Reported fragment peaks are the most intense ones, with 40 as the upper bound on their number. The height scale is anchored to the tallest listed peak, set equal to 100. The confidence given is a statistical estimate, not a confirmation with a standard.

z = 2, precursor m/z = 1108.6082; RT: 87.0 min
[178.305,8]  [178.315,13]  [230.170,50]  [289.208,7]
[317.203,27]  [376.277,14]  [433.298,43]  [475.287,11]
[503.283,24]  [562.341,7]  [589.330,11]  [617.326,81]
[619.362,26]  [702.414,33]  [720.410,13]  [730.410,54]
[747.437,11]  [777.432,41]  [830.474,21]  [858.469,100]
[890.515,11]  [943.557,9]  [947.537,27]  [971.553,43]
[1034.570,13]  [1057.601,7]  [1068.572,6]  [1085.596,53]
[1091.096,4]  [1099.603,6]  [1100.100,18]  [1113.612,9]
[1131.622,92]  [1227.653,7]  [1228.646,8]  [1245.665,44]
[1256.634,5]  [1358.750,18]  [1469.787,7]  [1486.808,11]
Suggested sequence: (+229.16)-SWNIQINPSGLGTGEGK(+229.16)
Estimated confidence: firm
Calculated mass: 2215.2003 Da
Precursor mass error: +0.7 ppm
Bonds covered: 16 of 16
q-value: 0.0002
Residues whose order the peaks leave open: none
Annotated peaks: y1 = 376.28, y2 = 433.30, y3 = 562.34, y4 = 619.36, y5 = 720.41, y6 = 777.43, y7 = 890.52, y8 = 947.54, y9 = 1034.57, y10 = 1131.62, y11 = 1245.67, y12 = 1358.75, y13 = 1486.81, b1 = 317.20, b2 = 503.28, b3 = 617.33, b4 = 730.41, b5 = 858.47, b6 = 971.55, b7 = 1085.60, y10-H2O = 1113.61, y11-H2O = 1227.65, y11-NH3 = 1228.65, y13-NH3 = 1469.79, b7-NH3 = 1068.57, a1 = 289.21, a2 = 475.29, a3 = 589.33, a4 = 702.41, a5 = 830.47, a6 = 943.56, a7 = 1057.60, precursor-H2O++ = 1099.60, precursor-NH3++ = 1100.10, whole tag = 230.17

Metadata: Source organism: Arabidopsis thaliana. Sample conditions: strain: Col-4; material: seedlings; genotype: wild type; medium: half-strength Murashige and Skoog, 1% sucrose, agar; fraction: 5. The sample was digested using trypsin. Acquisition details: instrument Orbitrap Fusion Lumos, fragmentation HCD.